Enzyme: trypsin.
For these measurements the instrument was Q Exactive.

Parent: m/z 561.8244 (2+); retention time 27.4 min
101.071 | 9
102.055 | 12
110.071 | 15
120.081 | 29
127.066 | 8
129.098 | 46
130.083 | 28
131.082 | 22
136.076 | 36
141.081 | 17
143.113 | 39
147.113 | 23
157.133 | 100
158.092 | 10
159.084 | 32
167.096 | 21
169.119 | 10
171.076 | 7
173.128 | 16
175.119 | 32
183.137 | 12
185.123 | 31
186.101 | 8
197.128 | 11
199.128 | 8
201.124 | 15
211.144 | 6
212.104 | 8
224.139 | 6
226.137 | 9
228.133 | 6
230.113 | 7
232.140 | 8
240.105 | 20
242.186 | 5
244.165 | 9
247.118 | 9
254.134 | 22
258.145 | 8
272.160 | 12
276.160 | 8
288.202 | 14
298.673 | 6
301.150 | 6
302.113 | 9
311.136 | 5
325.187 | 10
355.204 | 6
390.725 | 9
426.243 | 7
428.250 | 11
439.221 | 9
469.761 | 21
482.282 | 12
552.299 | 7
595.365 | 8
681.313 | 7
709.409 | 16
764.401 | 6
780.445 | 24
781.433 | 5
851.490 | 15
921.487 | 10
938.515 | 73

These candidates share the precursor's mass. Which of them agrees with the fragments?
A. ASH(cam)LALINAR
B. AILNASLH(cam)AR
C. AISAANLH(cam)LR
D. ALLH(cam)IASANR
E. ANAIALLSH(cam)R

AISAANLH(cam)LR, candidate C. b and y ions matched: 1 for A, 3 for B, 12 for C, 3 for D and 1 for E.

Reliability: 90%
Identified fragments: 175.119: y1; 288.202: y2; 482.282: y3; 595.365: y4; 709.409: y5; 780.445: y6; 390.725: y6²⁺; 851.490: y7; 426.243: y7²⁺; 938.515: y8; 469.761: y8²⁺; 272.160: b3; 158.092: y1-NH3; 921.487: y8-NH3; 325.187: b4-H2O; 157.133: a2; 244.165: a3; 212.104: internal SAA-H2O; 230.113: internal SAA; 110.071: imm H